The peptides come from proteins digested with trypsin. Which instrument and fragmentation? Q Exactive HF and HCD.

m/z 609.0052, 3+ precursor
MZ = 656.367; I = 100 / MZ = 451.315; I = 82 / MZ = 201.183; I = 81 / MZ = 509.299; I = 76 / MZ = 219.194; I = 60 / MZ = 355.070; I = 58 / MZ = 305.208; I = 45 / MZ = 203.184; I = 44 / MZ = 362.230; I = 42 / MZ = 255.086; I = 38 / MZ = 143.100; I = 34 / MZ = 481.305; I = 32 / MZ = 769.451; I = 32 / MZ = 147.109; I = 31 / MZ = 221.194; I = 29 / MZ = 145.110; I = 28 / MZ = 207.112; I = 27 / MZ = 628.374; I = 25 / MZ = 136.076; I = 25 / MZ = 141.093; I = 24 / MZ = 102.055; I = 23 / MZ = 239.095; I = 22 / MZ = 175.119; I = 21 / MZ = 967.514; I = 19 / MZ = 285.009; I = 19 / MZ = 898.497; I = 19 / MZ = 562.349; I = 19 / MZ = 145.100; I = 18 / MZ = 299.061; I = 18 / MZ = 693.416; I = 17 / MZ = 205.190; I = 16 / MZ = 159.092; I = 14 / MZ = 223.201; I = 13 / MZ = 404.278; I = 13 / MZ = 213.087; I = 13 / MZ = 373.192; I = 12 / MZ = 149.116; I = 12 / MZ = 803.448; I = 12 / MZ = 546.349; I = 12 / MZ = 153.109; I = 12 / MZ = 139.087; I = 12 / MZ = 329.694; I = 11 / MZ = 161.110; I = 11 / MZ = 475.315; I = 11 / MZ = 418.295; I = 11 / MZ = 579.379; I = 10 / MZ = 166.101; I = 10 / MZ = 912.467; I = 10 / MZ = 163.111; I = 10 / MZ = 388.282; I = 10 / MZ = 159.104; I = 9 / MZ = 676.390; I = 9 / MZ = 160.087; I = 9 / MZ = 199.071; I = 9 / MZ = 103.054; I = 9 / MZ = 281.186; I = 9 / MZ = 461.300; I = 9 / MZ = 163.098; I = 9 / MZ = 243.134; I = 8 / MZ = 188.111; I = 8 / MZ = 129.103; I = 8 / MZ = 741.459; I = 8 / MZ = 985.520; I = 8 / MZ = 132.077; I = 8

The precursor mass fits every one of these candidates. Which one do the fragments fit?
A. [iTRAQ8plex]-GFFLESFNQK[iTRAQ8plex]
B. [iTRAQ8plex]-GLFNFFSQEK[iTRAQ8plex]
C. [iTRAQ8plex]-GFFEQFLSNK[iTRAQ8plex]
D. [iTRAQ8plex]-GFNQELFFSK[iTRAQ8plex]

Choice A ([iTRAQ8plex]-GFFLESFNQK[iTRAQ8plex]). Counting the matched b and y ions gives 9 for A, 3 for B, 4 for C and 3 for D.

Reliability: 99%
Explained peaks: y1 451.315, y2 579.379, y3 693.416, b1 362.230, b2 509.299, b3 656.367, b4 769.451, b5 898.497, b6 985.520, y2-NH3 562.349, y3-NH3 676.390, b6-H2O 967.514, a2 481.305, a3 628.374, a4 741.459, imm E 102.055, intact tag 305.208